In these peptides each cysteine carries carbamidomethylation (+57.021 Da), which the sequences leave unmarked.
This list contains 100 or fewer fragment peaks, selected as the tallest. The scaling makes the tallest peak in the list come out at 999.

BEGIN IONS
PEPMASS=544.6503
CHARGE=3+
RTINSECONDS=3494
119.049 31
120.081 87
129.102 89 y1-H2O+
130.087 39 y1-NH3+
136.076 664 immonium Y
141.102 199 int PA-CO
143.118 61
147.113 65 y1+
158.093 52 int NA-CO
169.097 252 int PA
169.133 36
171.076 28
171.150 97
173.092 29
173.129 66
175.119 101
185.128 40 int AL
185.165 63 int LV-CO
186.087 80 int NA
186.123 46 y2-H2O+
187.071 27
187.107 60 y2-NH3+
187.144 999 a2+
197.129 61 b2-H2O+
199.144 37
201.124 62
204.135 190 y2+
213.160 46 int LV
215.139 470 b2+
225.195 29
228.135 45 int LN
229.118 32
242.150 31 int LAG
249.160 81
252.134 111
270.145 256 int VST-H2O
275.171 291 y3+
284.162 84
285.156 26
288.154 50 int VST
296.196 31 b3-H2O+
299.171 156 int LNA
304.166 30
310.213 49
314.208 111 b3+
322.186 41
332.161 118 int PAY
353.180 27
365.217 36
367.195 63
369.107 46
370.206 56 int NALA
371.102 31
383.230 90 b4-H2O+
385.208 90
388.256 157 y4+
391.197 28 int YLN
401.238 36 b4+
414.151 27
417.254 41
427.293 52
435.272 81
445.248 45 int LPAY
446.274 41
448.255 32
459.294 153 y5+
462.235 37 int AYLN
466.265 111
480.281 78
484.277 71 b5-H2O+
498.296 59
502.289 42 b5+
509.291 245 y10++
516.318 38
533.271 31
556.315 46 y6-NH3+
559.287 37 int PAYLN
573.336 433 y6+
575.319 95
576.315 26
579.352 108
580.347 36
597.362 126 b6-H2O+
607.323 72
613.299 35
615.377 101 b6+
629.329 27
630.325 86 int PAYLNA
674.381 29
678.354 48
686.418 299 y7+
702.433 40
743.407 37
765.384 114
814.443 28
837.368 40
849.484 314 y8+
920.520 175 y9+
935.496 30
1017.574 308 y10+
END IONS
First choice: TLVSTLPAYLNALAGK
Confidence: 99%
Modifications: none
Theoretical neutral mass: 1630.9294 Da
Precursor mass error: -0.2 ppm
Backbone bonds with an ion: 14 of 15
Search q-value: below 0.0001
Source protein: Protein translocase subunit SecA (secA, Q0RR55)
Position in protein: 107-122
Organism: Frankia alni

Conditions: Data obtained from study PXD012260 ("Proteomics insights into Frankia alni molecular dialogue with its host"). The specimen is from Frankia alni ACN14a. Digest: trypsin. The experiment used Q Exactive as its mass spectrometer.